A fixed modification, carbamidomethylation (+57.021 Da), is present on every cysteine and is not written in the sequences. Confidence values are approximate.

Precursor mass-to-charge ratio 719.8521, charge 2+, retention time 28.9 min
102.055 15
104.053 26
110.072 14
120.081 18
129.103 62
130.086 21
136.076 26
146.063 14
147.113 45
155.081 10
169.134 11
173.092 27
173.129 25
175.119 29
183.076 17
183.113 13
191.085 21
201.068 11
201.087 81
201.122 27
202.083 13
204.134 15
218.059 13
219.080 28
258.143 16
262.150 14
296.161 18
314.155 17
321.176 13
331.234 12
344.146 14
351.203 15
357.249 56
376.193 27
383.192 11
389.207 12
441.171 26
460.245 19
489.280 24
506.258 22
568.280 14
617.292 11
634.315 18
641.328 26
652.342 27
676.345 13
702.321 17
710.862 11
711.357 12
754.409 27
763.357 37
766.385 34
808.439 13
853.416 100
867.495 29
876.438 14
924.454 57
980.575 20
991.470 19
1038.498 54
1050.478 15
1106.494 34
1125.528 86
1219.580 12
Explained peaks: a1 at 102.055; Y immonium at 136.076; a2 at 173.092; int. LS-CO at 173.129; y1 at 175.119; b2-H2O at 183.076; int. LS-H2O at 183.113; b2 at 201.087; int. LS at 201.122; int. SN at 202.083; y2 at 262.150; b3-H2O at 296.161; y3 at 376.193; b4-H2O at 383.192; y4 at 489.280; y5 at 652.342; y6 at 766.385; y7 at 853.416; y8 at 924.454; y9 at 1038.498; y10 at 1125.528
Suggested sequence: EALSNASNYLNSR, high, 99%
Mods: none
Chemical formula: C59H95N19O23
Calculated mass: 1437.6848 Da
Cleavages seen: 11 of 12
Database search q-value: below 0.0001
Measured neutral mass: 1437.690 Da
Order not shown by the fragments: E1-A2

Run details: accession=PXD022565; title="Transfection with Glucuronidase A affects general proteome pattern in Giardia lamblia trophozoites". The biological material was derived from Giardia duodenalis assemblage B. Experimental condition: strain: WBC6; material: trophozoites; genotype: wild type (untransfected); medium: modified TYI-S-33. Cleaved with trypsin. MS instrument: Q Exactive HF | fragmentation: HCD.